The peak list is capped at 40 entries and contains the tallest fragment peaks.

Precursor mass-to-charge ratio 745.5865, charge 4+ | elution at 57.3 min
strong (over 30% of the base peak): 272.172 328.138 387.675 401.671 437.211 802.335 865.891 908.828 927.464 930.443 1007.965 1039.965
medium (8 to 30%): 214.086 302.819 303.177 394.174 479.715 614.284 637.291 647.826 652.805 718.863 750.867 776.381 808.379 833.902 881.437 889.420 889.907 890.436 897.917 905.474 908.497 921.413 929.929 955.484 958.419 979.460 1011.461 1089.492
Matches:
#1 HHHENFVGYQDDNLFQDEM(+15.99)RYLR [0.90]
PTMs: oxidation on M19 | Chemical formula: C130H183N39O41S | Theoretical neutral mass: 2978.3154 Da | Mass error: +0.5 ppm | Matched intensity: 55% | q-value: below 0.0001
Ions assigned: 328.138 [b5²⁺], 394.174 [b3-H2O], 401.671 [b6²⁺], 479.715 [b8²⁺], 637.291 [y9²⁺], 718.863 [y11-CH4SO²⁺], 750.867 [y11²⁺], 776.381 [y12-CH4SO²⁺], 802.335 [b6], 808.379 [y12²⁺], 865.891 [y13²⁺], 897.917 [y14-CH4SO²⁺], 921.413 [y14-NH3²⁺], 929.929 [y14²⁺], 958.419 [b8], 1007.965 [y16-CH4SO²⁺], 1011.461 [y15²⁺], 1039.965 [y16²⁺], 1089.492 [y17²⁺]

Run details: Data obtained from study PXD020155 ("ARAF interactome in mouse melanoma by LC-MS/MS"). Organism of origin: Mus musculus. Sample details: strain: NRAS-mutated mouse melanoma cells; material: cultured melanoma cells; medium: HAM F-12 with 10% fetal bovine serum; extract: anti-ARAF immunoprecipitation, on-bead tryptic digest. For digestion, trypsin was used. MS/MS on Q Exactive HF-X, fragmentation by HCD.